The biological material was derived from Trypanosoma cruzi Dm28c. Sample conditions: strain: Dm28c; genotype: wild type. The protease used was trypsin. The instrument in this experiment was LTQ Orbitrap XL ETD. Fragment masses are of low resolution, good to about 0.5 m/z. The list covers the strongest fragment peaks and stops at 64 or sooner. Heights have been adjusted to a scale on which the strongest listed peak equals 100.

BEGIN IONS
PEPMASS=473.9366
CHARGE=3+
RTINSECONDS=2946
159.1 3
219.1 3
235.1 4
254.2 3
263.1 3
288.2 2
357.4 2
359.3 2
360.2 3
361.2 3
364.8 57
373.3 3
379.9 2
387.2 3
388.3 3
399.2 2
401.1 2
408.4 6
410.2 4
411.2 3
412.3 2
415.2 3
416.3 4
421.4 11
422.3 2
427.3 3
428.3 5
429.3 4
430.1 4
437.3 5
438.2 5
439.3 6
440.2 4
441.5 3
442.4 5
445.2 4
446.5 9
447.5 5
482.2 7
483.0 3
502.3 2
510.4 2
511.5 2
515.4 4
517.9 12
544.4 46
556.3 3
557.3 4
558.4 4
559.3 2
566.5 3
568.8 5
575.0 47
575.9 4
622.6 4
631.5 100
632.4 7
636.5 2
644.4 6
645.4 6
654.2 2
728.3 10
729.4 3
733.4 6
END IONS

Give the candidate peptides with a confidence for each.
GTLNAAFTEVLRK
Confidence: high, 99%

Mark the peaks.
b2: 159.1
y3: 416.3
y11(3+): 421.4
y7(2+): 446.5
y4: 515.4
y9(2+): 517.9
y10(2+): 575.0
y11(2+): 631.5
y5: 644.4
y6-17: 728.3
y6-17 M+1: 729.4

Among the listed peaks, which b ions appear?
b2.

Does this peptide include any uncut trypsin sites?
1 left uncut: after R12.

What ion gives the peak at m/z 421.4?
At m/z 421.4 the ion is y11(3+), which denotes the last 11 residues (LNAAFTEVLRK), charge 3+.